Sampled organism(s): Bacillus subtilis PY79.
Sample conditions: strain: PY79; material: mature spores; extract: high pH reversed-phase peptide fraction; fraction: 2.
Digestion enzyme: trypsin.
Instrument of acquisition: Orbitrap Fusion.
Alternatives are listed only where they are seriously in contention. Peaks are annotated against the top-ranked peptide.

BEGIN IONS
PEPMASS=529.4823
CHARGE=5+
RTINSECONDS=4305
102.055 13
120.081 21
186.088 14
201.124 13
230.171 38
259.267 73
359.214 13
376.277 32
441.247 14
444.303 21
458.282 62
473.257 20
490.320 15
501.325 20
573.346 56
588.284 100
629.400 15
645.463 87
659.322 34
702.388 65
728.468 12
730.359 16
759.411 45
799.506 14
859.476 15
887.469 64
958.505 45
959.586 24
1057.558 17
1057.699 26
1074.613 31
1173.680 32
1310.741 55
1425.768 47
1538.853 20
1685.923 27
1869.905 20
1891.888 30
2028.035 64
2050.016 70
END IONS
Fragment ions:
376.277: y1 +K[TMT6plex]
645.463: y3 +IR
959.586: y6 +QAD
1074.613: y7 +D
1173.680: y8 +V
1310.741: y9 +H
1425.768: y10 +D
1538.853: y11 +I
1685.923: y12 +F
359.214: b1 +[TMT6plex]-E
473.257: b2 +N
588.284: b3 +D
659.322: b4 +A
730.359: b5 +A
102.055: immonium E
120.081: immonium F
230.171: tag ion
Call: [TMT6plex]-ENDAAEVFIDHVDQADIRK[TMT6plex]
Chance of being right: 99%
Modifications: a TMT 6/10/11-plex tag on the N-terminus and a TMT 6/10/11-plex tag on K19
Molecular formula: C109[13C]8H185N29[15N]2O38
Calculated monoisotopic mass: 2642.3706 Da
Protein match: Uncharacterized protein YhcB (yhcB, P54586)
Protein positions: 27-45
Organism: Bacillus subtilis
Observed mass: 2642.375 Da